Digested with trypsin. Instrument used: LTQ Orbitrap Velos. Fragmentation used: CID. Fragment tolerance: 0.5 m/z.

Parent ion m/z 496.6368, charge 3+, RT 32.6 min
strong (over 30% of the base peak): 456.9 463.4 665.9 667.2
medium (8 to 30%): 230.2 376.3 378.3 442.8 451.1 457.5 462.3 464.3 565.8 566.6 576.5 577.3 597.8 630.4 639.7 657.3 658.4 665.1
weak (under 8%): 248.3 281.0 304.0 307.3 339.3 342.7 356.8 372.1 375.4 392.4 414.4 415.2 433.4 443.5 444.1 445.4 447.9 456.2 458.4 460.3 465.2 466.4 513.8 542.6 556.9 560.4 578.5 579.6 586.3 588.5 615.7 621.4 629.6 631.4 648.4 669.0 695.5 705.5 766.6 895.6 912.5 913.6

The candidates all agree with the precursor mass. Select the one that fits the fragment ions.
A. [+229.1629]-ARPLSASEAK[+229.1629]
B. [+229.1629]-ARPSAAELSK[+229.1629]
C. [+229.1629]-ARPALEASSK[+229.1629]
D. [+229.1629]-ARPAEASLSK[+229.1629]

B

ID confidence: 0.99
Matched peaks:
- b5++, 356.8
- y1, 376.3
- b6++, 392.4
- y2-H2O, 445.4
- b7++, 456.9
- b2, 457.5
- b2 iso1, 458.4
- y2, 463.4
- y2 iso1, 464.3
- b9++, 556.9
- y3, 576.5
- y3 iso1, 577.3
- y4, 705.5
- b7, 912.5